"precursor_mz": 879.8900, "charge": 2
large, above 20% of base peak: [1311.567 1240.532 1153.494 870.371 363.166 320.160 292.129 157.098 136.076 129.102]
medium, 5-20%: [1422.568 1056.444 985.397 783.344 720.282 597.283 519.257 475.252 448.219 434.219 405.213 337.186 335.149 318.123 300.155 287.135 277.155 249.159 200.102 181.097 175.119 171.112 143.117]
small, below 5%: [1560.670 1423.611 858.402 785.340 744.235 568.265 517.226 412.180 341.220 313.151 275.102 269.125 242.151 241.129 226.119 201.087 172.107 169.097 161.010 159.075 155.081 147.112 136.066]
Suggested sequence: (+43.01)-LYQASPADSGEYVC(+57.02)R [99%]
Modifications: carbamylation on the N-terminus and carbamidomethylation on C14; Chemical formula: C74H111N21O27S; Monoisotopic mass: 1757.7679 Da; Precursor mass error: -1.4 ppm; Bonds covered: 13 of 14; Source protein: Basement membrane-specific heparan sulfate proteoglycan core protein (HSPG2, P98160); Order not fixed by the main ion series: G10-E11
Annotated peaks: 175.12 = y1, 335.15 = y2, 434.22 = y3, 597.28 = y4, 783.34 = y6, 870.37 = y7, 985.40 = y8, 1056.44 = y9, 1153.49 = y10, 1240.53 = y11, 1311.57 = y12, 157.10 = b1, 320.16 = b2, 448.22 = b3, 519.26 = b4, 318.12 = y2-NH3, 129.10 = a1, 159.08 = internal-AS, 169.10 = internal-PA, 172.11 = internal-QA-CO, 200.10 = internal-QA, 269.13 = internal-QAS-H2O, 287.14 = internal-QAS, 292.13 = internal-YQ, 363.17 = internal-YQA, 136.08 = immonium Y

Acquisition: Material from Homo sapiens was analysed. The sample: material: lung tissue; clinical group: lung squamous cell carcinoma tumor; method: label-free LC-MS/MS, Q Exactive, basic reversed-phase fractionation; fraction: bRPLC fraction 07. The digest was prepared with trypsin. Fragmentation = HCD.